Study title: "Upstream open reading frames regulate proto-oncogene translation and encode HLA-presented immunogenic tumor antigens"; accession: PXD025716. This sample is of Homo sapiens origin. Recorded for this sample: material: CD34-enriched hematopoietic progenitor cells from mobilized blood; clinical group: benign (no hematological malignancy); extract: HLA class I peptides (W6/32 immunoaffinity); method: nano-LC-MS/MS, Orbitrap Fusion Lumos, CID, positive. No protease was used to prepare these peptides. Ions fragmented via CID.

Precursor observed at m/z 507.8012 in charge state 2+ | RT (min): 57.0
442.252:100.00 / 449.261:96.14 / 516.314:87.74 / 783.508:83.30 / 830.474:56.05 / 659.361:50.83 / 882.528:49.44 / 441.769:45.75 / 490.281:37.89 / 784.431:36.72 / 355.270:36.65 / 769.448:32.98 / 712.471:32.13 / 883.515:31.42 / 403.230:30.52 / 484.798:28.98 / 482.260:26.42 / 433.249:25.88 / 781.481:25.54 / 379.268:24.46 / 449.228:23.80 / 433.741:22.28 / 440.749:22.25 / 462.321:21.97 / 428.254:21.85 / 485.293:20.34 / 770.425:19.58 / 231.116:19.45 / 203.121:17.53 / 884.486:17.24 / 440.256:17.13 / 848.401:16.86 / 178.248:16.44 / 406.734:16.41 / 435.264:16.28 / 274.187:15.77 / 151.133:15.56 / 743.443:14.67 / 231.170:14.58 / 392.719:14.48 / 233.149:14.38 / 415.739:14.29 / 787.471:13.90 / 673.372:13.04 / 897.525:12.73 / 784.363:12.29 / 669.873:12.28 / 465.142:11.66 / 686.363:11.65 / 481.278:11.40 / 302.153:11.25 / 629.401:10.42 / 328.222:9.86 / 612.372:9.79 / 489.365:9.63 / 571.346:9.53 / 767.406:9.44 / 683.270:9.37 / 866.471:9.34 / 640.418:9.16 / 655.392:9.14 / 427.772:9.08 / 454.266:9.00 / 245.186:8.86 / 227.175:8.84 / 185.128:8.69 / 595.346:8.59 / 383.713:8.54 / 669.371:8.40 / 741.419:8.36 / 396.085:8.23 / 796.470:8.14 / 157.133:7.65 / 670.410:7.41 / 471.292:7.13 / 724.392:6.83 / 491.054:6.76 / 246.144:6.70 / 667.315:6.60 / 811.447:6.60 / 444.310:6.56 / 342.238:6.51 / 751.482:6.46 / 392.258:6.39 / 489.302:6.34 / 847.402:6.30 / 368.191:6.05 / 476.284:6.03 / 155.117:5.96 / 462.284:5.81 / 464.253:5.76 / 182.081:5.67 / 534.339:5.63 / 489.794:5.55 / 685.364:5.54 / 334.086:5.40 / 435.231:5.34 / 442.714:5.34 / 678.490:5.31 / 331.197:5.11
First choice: ALSNILERV (prob. 99%)
Modifications: none | Monoisotopic mass: 1013.5869 Da | Intensity explained: 28% | Cleavages seen: 7 of 8 | Neutral mass: 1013.588 Da | Stretches of unproven order: A1-L2
Assignments: 274.187 (y2), 403.230 (y3), 516.314 (y4), 629.401 (y5), 743.443 (y6), 830.474 (y7), 415.739 (y7++), 185.128 (b2), 612.372 (b6), 741.419 (b7), 449.261 (b8++), 406.734 (y7-H2O++), 368.191 (b4-H2O), 481.278 (b5-H2O), 482.260 (b5-NH3), 595.346 (b6-NH3), 724.392 (b7-NH3), 440.256 (b8-H2O++), 440.749 (b8-NH3++), 157.133 (a2), 428.254 (int(LSNI))
Further peaks fit a co-eluting peptide: VMAPRTLLL, 2+, precursor 507.31. Ions: 231.116 (b2), 245.186 (y2), 302.153 (b3), 712.471 (y6), 783.508 (y7), 882.528 (b8)